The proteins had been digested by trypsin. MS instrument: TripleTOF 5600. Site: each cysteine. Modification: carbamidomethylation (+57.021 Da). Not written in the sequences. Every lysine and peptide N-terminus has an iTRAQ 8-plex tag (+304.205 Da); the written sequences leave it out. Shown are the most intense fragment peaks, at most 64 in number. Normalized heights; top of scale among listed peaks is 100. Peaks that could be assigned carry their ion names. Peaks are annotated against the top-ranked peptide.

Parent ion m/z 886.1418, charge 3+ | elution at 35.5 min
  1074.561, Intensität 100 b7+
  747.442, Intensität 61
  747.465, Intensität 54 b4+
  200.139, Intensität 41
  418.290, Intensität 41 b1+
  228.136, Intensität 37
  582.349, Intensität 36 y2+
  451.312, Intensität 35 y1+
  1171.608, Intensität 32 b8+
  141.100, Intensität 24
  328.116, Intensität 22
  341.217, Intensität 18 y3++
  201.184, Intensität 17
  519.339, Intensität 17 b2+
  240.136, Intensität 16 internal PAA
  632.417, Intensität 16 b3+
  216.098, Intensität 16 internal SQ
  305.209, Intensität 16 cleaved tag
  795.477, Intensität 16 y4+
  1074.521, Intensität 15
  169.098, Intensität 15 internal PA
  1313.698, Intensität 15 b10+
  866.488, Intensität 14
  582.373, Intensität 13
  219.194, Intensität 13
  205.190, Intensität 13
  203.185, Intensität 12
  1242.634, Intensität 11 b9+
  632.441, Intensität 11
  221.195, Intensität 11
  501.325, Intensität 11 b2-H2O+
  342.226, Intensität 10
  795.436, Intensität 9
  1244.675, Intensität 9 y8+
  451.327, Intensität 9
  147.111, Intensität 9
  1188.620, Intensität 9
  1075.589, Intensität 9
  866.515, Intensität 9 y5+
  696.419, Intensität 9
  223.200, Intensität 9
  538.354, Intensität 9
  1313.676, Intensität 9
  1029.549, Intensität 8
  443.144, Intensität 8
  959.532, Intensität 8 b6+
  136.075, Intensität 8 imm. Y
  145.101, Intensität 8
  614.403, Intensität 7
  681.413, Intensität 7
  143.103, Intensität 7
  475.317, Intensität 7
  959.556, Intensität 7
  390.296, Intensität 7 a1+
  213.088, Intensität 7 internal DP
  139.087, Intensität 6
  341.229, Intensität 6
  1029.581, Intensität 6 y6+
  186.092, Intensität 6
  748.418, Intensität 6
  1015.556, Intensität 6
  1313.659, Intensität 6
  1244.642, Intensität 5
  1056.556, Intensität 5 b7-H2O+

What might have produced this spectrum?
ITIDPDDPAAVSQYANVMK (secure)

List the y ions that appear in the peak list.
y1, y2, y3, y4, y5, y6 and y8.

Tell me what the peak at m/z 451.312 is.
That peak, m/z 451.312, is y1+: the last residue (K), charge 1+.

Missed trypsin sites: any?
No missed sites.

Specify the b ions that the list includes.
b1, b2, b3, b4, b6, b7, b8, b9 and b10.